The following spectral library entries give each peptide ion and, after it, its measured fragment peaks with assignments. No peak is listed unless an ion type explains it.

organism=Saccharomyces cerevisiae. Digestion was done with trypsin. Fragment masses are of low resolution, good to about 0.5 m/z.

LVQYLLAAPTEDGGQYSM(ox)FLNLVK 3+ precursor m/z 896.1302
246.2 18 y2
341.3 23 b3
359.3 20 y3
473.3 38 y4
476.3 14 a4
504.3 52 b4
586.4 18 y5
589.4 26 a5
617.4 82 b5
618.4 30 b5 M+1
686.3 38 b13^2
730.5 28 b6
733.5 27 y6
773.5 21 a7
801.5 56 b7
872.6 100 b8
873.6 61 b8 M+1
880.5 41 y7
908.0 77 y16^2
943.5 20 y17^2
967.6 48 y8
968.6 21 y8 M+1
979.0 13 y18^2
1092.1 16 y20^2
ID confidence: 99%